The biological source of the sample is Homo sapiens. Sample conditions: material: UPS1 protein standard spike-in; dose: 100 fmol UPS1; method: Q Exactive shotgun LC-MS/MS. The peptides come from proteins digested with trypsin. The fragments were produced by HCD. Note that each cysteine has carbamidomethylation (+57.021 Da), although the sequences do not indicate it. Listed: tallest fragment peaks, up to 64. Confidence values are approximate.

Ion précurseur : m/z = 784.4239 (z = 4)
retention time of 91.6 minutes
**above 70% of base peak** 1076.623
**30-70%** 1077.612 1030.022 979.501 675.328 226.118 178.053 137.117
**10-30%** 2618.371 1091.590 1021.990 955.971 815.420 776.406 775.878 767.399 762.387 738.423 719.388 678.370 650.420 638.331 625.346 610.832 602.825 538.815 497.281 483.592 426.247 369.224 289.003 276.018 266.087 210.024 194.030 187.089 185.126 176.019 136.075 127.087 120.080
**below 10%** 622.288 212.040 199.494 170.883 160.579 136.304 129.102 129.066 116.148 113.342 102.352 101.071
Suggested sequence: QRHELLLGAGSGPGAGQQQATPGALLQAGPPR via the M+1 peak
Confidence: low, 50%
Alternatives: QRHELLLGAGSGPGAGQQ(deam)QATPGALLQAGPPR [very low, 20%]; QRHELLLGAGSGPGAGQQQ(deam)ATPGALLQAGPPR [very low, 15%]
Organism: Homo sapiens
Observed mass: 3133.666 Da (M+1 peak)
Interpreted peaks for the leading candidate:
101.071 → a1
226.118 → PGA internal
369.224 → y3
426.247 → y4
497.281 → y5
538.815 → y11++
625.346 → y6
678.370 → b14-H2O++
738.423 → y7
815.420 → b17++
1030.022 → y22++
1076.623 → y11